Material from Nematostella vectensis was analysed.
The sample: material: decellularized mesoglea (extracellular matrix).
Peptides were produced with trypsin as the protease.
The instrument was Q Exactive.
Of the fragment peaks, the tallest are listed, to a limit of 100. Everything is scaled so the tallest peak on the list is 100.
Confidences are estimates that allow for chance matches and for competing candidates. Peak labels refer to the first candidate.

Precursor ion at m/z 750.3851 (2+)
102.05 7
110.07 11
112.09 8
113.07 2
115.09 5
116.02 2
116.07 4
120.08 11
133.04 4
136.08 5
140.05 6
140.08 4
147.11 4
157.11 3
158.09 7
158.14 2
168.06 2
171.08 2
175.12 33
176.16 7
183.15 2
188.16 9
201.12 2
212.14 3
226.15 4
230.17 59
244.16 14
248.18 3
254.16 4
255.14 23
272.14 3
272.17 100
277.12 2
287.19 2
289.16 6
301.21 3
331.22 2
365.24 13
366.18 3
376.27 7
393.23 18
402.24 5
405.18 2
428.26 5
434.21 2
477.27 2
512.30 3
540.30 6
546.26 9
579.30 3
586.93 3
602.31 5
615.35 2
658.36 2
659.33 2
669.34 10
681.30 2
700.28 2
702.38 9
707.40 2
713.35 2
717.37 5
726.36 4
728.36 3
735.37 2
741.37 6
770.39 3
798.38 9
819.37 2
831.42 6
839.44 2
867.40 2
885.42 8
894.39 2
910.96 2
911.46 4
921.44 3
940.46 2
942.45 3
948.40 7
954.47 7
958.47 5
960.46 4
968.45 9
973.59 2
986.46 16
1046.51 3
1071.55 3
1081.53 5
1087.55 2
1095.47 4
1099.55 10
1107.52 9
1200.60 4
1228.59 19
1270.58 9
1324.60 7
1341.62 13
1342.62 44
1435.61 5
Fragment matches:
* 175.12 = y1 +R
* 272.17 = y2 +P
* 702.38 = y6
* 831.42 = y7 +E
* 960.46 = y8 +E
* 1107.52 = y9 +F
* 393.23 = b1 +(tmt)-Y
* 540.30 = b2 +F
* 669.34 = b3 +E
* 798.38 = b4 +E
* 885.42 = b5 +S
* 986.46 = b6 +T
* 1099.55 = b7 +L
* 1228.59 = b8 +E
* 157.11 = y1-H2O
* 158.09 = y1-NH3
* 254.16 = y2-H2O
* 255.14 = y2-NH3
* 942.45 = y8-H2O
* 867.40 = b5-H2O
* 968.45 = b6-H2O
* 1081.53 = b7-H2O
* 365.24 = a1
* 512.30 = a2
* 770.39 = a4
* 958.47 = a6
* 1071.55 = a7
* 1200.60 = a8
* 741.37 = parent-H2O++
* 277.12 = internal FE
* 102.05 = imm. E
* 112.09 = imm. R-NH3
* 120.08 = imm. F
* 136.08 = imm. Y
* 230.17 = whole tag
Candidates:
1. (tmt)-YFEESTLEPR, probability 0.99
Calculated mass: 1498.7507 Da
Error: +3.3 ppm
Cleavages seen: 9 of 9
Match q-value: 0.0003
Protein's organism: Nematostella vectensis
Observed mass: 1498.756 Da
Residues the ladder does not order: none